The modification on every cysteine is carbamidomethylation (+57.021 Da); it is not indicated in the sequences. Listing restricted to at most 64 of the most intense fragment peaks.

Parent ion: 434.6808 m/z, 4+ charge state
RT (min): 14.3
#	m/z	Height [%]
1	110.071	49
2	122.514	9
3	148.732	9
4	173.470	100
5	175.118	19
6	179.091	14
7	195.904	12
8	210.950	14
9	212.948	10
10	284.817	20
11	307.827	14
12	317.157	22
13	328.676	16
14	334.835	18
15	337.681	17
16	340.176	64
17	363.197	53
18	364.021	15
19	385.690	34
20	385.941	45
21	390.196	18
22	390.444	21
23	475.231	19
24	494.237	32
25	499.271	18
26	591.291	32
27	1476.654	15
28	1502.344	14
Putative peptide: RRHS(ph)HSHS(ph)PMSTR
Certainty: low, 45%
Alternative assignments: RRHSHS(ph)HS(ph)PMSTR - very low, 35%; RRHS(ph)HS(ph)HSPMSTR - very low, 5%
Localization is not certain.
From protein: Transformer-2 protein homolog beta (TRA2B, P62995) | Taxon: Homo sapiens
Peak labels, taking the likeliest candidate: 110.071 [imm(H)], 175.118 [y1], 328.676 [b5-H3PO4²⁺], 363.197 [y3], 494.237 [y4], 591.291 [y5]

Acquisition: Sample origin: Homo sapiens. The sample: material: brain, frontal cortex; hemisphere: left; extract: TiO2 phosphopeptide enrichment. Proteins were cut into peptides with trypsin. Fragmentation was carried out by HCD, with Orbitrap Fusion as the instrument.